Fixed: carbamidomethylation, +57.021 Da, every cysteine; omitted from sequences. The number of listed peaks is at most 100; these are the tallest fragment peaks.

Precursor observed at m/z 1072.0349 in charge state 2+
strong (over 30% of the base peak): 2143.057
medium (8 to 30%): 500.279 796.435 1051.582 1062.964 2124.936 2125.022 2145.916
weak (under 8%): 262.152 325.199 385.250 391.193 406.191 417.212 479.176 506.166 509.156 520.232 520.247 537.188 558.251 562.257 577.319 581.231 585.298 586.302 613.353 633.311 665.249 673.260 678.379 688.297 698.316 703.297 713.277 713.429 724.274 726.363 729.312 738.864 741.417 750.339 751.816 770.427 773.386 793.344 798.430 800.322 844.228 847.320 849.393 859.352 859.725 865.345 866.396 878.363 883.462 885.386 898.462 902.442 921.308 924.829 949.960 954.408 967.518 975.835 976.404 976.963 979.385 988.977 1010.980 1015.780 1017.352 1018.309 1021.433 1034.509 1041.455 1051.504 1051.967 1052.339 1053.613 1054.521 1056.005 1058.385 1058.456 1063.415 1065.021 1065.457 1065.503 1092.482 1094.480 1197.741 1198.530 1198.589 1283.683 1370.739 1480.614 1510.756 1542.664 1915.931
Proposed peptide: VQYELSEDGAPQNVIDLPR
Probability: 0.90
PTMs: none
Elemental formula: C93H147N25O33
Bond coverage: 10 of 18
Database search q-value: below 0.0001
Neutral mass: 2142.055 Da
Residues whose order the peaks leave open: V1-Q2, S6-E7, D8-G9, P11-V14, L17-R19
Peak labels:
385.250  y(3)
500.279  y(4)
613.353  y(5)
1051.582  y(9)
1510.756  y(14)
1915.931  y(17)
391.193  b(3)
520.247  b(4)
633.311  b(5)
849.393  b(7)
1021.433  b(9)
1092.482  b(10)
949.960  y(17)-NH3++
2143.057  p

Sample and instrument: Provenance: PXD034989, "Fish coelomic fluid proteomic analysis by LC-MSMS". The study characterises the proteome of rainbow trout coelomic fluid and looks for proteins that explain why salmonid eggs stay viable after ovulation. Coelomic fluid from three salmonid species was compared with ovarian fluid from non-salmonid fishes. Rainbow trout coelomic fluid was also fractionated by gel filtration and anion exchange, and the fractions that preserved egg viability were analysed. Proteins were proteolysed with trypsin. Acquired on timsTOF Pro.